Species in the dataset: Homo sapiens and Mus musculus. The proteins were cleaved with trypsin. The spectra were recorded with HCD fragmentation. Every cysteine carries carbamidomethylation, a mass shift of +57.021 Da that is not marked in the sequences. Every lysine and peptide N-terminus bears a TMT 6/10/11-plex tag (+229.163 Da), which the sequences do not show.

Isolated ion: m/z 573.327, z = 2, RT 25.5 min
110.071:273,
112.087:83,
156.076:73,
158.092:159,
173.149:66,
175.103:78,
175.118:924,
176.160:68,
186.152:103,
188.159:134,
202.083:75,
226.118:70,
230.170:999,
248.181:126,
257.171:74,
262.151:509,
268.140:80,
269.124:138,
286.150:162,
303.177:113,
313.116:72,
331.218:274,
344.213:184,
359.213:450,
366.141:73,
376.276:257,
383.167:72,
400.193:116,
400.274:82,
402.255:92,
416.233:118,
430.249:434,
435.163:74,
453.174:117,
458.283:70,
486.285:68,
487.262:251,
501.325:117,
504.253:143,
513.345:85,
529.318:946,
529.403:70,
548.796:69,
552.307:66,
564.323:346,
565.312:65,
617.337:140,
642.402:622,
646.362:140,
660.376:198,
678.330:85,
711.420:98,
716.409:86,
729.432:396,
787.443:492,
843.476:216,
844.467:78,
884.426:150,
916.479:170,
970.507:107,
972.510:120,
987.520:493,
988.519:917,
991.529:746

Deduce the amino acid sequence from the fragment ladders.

The precursor has m/z 573.327 and charge 2+, which gives a neutral mass of 1144.639 Da.

The y ions, taken from the C-terminus, build up from water plus a proton (19.018):
y1 175.118: +156.100 = R
y2 303.177: +128.059 = Q
y4 504.253: +201.076 = a gap that could be N + S
y5 617.337: +113.084 = L/I
y6 716.409: +99.072 = V
y7 787.443: +71.034 = A
Taking the last y ion from MH+ leaves 358.20 = E with the terminal +229.16

b ions read from the N-terminal end; the starting point is a proton (1.007):
b1 359.213: +358.206 = E with the terminal +229.16
b2 430.249: +71.036 = A
b3 529.318: +99.069 = V
b4 642.402: +113.084 = L/I
b5 729.432: +87.030 = S
b6 843.476: +114.044 = N
From the last b ion to the whole peptide (MH+, less water): 284.16 = a gap that could be Q + R

Peptide matched to the spectrum: EAVLSNQR, computed mass 1144.640 Da. The mass differences alone cannot distinguish L from I.

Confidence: 99%
Assignments: 112.09 -> Imm-R-NH3; 158.09 -> y1-NH3; 175.12 -> y1; 202.08 -> internal-SN; 230.17 -> intact tag; 286.15 -> y2-NH3; 303.18 -> y2; 331.22 -> a1; 359.21 -> b1; 400.19 -> y3-NH3; 402.26 -> a2; 430.25 -> b2; 501.33 -> a3; 504.25 -> y4; 529.32 -> b3; 564.32 -> parent-H2O++; 617.34 -> y5; 642.40 -> b4; 711.42 -> b5-H2O; 716.41 -> y6; 729.43 -> b5; 787.44 -> y7; 843.48 -> b6